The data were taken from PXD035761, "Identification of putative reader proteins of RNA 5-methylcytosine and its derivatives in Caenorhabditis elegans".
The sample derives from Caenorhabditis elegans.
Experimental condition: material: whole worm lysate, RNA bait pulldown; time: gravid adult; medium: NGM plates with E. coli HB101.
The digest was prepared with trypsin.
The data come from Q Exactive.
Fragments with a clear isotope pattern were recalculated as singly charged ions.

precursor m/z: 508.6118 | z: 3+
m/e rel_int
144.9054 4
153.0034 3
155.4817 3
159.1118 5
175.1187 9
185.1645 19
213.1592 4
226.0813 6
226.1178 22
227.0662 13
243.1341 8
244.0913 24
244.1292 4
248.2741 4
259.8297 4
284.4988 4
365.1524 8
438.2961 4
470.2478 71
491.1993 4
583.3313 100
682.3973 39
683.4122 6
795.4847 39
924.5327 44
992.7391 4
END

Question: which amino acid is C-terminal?
R (arginine).

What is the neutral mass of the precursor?
1522.814 Da, i.e. (m/z − 1.00728) × 3.

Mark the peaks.
175.1187 = y1 +R; 470.2478 = y4 +SAH; 583.3313 = y5 +L; 682.3973 = y6 +V; 795.4847 = y7 +L; 924.5327 = y8 +E; 244.0913 = b2 +DQ; 226.0813 = b2-H2O; 227.0662 = b2-NH3; 185.1645 = int VL-CO; 213.1592 = int VL; 226.1178 = int GSV-H2O; 243.1341 = int LE; 244.1292 = int GSV

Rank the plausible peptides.
1) DQGSVLELVLSAHR (0.99)

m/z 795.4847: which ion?
For m/z 795.4847, the assignment is y7: the last 7 residues (LVLSAHR), charge 1+.

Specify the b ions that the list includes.
b2.

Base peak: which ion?
Assignment for m/z 583.3313: y5, i.e. the last 5 residues (LSAHR), charge 1+.